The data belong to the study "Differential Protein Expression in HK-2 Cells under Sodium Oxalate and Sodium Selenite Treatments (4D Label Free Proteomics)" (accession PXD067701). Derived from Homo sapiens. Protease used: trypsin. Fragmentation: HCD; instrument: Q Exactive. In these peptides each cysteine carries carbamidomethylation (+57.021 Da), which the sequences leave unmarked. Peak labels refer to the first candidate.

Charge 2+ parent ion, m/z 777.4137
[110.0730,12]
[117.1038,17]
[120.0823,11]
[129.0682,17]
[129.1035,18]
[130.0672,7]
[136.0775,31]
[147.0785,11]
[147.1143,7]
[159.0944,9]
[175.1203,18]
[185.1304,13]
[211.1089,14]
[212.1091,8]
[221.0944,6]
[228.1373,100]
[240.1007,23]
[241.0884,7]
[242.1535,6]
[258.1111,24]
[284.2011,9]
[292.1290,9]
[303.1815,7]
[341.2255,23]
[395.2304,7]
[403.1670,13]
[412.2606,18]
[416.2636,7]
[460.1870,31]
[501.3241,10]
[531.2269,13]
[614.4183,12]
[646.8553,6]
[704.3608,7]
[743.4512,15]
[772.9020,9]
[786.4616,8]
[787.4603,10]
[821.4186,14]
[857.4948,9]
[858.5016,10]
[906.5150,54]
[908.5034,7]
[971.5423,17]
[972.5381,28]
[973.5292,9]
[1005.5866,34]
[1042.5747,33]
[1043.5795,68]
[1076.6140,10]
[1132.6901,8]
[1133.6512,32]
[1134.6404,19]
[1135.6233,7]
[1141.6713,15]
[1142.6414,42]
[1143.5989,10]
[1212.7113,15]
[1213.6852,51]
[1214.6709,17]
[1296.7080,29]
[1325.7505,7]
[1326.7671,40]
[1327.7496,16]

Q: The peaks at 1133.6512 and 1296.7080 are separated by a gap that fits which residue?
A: The step is 163.0568; tyrosine (Y) has residue mass 163.0633 and matches it.

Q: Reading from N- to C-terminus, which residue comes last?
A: R, arginine.

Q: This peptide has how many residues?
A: Length: 13 residues.

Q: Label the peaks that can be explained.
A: 136.0775: Y immonium, 175.1203: y1, 228.1373: internal GAV, 240.1007: b2-H2O, 241.0884: b2-NH3, 258.1111: b2, 403.1670: b3-H2O, 460.1870: b4-H2O, 501.3241: y4, 531.2269: b5-H2O, 743.4512: y6, 906.5150: y7, 1005.5866: y8, 1076.6140: y9, 1133.6512: y10, 1296.7080: y11

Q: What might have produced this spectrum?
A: EQYGAVYEINVLR [confident]

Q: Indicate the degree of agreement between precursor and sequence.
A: Compared with the calculated m/z (777.4016), the error amounts to +15.6 ppm.

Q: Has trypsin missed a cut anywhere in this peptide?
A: No, none.

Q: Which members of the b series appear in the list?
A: b2.